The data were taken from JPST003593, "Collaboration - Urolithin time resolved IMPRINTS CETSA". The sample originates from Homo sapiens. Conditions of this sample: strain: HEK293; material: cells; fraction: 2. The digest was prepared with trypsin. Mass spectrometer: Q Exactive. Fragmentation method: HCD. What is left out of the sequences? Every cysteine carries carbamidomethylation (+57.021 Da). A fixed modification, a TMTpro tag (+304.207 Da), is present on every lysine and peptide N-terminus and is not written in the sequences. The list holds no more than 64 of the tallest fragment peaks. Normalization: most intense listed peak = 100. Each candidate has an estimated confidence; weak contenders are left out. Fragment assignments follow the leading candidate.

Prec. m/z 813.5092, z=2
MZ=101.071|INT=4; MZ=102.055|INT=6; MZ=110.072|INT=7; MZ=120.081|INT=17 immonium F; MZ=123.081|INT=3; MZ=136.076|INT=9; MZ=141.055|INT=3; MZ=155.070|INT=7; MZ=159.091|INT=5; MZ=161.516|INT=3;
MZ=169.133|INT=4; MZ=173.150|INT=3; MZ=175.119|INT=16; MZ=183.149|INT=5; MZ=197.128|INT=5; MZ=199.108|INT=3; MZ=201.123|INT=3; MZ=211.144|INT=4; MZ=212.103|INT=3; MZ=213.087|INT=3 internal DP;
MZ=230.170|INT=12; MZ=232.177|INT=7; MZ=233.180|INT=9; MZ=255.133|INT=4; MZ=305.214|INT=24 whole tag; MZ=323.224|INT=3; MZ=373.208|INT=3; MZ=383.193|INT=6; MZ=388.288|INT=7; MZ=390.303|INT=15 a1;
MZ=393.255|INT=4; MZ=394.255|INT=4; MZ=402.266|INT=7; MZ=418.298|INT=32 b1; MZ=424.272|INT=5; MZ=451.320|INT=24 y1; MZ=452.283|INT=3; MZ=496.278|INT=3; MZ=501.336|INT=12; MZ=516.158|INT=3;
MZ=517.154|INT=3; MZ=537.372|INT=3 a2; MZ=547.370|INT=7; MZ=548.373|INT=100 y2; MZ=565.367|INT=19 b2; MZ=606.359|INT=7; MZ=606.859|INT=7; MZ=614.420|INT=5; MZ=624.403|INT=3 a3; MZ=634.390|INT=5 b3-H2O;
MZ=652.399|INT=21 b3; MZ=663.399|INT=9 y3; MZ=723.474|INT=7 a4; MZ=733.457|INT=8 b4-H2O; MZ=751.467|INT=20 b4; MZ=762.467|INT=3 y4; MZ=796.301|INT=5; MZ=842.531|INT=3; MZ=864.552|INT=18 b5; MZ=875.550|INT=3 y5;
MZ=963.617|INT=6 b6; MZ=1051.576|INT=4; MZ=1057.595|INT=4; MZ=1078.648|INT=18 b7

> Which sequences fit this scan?
LFSVIVDPK
Match probability: 99%

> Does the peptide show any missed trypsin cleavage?
Zero missed sites.

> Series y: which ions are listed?
y1, y2, y3, y4 and y5.

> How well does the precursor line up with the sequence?
Calculation gives m/z 813.5097, hence an error of -0.7 ppm.